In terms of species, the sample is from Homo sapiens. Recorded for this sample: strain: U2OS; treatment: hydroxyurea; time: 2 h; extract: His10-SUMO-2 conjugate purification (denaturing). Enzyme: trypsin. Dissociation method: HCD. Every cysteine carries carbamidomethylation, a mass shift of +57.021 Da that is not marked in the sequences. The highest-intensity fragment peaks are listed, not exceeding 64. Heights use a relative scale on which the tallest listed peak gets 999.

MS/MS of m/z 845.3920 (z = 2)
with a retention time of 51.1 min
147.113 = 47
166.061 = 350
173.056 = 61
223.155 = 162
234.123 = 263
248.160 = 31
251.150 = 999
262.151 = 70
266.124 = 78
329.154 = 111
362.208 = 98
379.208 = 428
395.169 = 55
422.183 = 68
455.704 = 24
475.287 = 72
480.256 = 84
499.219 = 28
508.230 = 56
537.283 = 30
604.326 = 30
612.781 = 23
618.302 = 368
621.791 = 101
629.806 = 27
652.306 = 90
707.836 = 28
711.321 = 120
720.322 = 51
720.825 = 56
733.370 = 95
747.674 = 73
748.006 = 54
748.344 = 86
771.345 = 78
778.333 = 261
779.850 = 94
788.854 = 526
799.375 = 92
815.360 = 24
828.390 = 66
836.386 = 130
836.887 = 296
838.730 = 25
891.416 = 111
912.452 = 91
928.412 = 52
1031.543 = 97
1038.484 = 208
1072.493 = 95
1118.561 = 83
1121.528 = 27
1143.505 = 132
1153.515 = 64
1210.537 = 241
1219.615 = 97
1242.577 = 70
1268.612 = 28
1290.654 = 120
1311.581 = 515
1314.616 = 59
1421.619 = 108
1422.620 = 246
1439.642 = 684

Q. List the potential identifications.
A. IHQTGDFLCPVCSR
Confidence: 99%

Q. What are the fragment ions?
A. b2 251.150, y12 1439.642, y13^2 788.854, y11 1311.581, b3 379.208, y5 618.302, precursor-17^2 836.887, y6 778.333, y12-17 1422.620, y10 1210.537, y8 1038.484, a2 223.155, precursor-18^2 836.386, y12-18^2 711.321, y7 891.416, y12-18 1421.619, b9 1072.493, y13-18^2 779.850, b7 799.375, b8 912.452, b6 652.306, b4 480.256, internal-HQ 266.124, y2 262.151, y3 422.183, y9 1153.515, internal-GD 173.056, y12^2+i 720.825, y12^2 720.322, b5 537.283, b11 1268.612

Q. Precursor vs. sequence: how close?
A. Computed m/z 845.3954, giving -4.1 ppm error.

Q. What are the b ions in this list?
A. b2, b3, b4, b5, b6, b7, b8, b9 and b11.